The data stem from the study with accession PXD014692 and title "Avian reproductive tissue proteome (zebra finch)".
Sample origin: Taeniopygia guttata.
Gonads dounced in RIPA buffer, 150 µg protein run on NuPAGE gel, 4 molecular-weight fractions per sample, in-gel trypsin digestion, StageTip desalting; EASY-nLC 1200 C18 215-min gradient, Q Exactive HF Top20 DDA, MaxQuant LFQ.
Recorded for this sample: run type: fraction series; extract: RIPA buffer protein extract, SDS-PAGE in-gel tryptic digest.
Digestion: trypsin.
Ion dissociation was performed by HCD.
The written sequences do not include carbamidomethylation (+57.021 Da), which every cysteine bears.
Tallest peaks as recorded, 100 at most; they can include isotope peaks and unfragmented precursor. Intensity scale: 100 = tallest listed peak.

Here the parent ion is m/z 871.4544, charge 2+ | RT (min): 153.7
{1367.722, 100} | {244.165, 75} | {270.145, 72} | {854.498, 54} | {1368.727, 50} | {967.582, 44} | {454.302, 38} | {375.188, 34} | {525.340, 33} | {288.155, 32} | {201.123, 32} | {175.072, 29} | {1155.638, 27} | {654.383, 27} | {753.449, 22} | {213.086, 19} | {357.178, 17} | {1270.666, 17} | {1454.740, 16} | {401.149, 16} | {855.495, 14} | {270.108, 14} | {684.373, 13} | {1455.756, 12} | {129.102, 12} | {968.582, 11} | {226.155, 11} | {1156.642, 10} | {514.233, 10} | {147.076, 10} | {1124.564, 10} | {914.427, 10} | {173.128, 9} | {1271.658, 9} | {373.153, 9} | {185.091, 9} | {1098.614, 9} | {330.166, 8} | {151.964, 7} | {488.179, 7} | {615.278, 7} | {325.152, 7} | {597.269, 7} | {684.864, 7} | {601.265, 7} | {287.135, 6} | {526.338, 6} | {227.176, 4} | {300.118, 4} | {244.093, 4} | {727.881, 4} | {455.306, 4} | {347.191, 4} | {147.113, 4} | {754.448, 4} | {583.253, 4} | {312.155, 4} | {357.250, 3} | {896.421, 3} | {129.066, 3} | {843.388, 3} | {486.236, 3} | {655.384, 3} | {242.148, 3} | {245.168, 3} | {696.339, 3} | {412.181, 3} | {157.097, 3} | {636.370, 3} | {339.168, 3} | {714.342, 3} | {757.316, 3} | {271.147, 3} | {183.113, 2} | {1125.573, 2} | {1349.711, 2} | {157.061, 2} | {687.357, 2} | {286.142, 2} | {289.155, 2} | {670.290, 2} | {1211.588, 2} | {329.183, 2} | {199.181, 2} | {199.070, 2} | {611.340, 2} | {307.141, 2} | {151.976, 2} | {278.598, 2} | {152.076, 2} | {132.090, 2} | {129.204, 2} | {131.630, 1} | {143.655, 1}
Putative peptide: SSLSPDGMLTVEAPLPK
Reliability: 0.99
Chemical formula: C76H128N18O26S
Monoisotopic mass: 1740.8968 Da
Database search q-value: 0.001
Protein match: Heat shock protein beta-1 (HSPB1, H0Z2A1)
Neutral mass: 1740.894 Da
Annotated peaks:
y1: 147.11
y2: 244.17
y3: 357.25
y4: 454.30
y5: 525.34
y6: 654.38
y7: 753.45
y8: 854.50
y9: 967.58
y10: 1098.61
y11: 1155.64
y12: 1270.67
y13: 1367.72
y14 2+: 727.88
b2: 175.07
b3: 288.16
b4: 375.19
y1-H2O: 129.10
y2-H2O: 226.16
y6-H2O: 636.37
y13-H2O: 1349.71
b2-H2O: 157.06
b3-H2O: 270.15
b4-H2O: 357.18
b8-H2O: 757.32
a2: 147.08
a4: 347.19
internal SP-CO: 157.10
internal SL-CO: 173.13
internal SL-H2O: 183.11
internal SP: 185.09
internal SL: 201.12
internal PD: 213.09
internal PDG: 270.11
internal SPD: 300.12
internal TVE-H2O: 312.16
internal TVE: 330.17
internal PDGM: 401.15
internal PDGML: 514.23
internal PDGMLT: 615.28
y2 iso1: 245.17
b3-H2O iso1: 271.15
y4 iso1: 455.31
y5 iso1: 526.34
y6 iso1: 655.38
y7 iso1: 754.45
y8 iso1: 855.50
y9 iso1: 968.58
y11 iso1: 1156.64
y13 iso1: 1368.73